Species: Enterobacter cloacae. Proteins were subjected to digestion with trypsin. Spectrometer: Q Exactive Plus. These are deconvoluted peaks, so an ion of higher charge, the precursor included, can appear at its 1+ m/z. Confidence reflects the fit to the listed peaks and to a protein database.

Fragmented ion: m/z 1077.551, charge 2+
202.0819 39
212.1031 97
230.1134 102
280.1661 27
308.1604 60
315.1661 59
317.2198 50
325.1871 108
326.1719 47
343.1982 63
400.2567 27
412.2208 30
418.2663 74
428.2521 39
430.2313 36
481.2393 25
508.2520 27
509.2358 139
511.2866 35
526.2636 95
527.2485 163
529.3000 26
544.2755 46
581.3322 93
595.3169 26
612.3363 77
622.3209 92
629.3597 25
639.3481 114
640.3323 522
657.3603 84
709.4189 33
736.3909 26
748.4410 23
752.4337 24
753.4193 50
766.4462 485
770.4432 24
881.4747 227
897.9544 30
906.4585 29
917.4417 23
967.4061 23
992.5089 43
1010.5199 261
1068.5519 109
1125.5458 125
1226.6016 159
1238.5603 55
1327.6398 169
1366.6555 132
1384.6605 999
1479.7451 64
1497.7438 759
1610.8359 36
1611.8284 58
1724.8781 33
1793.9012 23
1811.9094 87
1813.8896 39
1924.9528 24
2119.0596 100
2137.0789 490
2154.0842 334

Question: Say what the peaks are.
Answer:
317.2198 y3
418.2663 y4
581.3322 y5
709.4189 y6
766.4462 y7
881.4747 y8
1010.5199 y9
1125.5458 y10
1226.6016 y11
1327.6398 y12
1384.6605 y13
1497.7438 y14
1610.8359 y15
1724.8781 y16
1811.9094 y17
906.4585 y17^2
230.1134 b2
343.1982 b3
430.2313 b4
544.2755 b5
657.3603 b6
770.4432 b7
400.2567 y4-H2O
748.4410 y7-H2O
992.5089 y9-H2O
1366.6555 y13-H2O
1479.7451 y14-H2O
1793.9012 y17-H2O
897.9544 y17-NH3^2
212.1031 b2-H2O
325.1871 b3-H2O
326.1719 b3-NH3
412.2208 b4-H2O
526.2636 b5-H2O
527.2485 b5-NH3
639.3481 b6-H2O
640.3323 b6-NH3
752.4337 b7-H2O
753.4193 b7-NH3
629.3597 a6
1068.5519 parent-H2O^2
202.0819 internal-SN
315.1661 internal-ISN
428.2521 internal-ISNI
1611.8284 y15 isotope

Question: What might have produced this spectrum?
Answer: {"QTISNIIGTTDEN[Deamidated]GKYTGLK": 0.99}

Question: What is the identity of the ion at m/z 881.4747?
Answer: The ion observed at m/z 881.4747 is y8. It represents the last 8 residues (NGKYTGLK), charge 1+.

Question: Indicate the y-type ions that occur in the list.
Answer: y3, y4, y5, y6, y7, y8, y9, y10, y11, y12, y13, y14, y15, y16 and y17.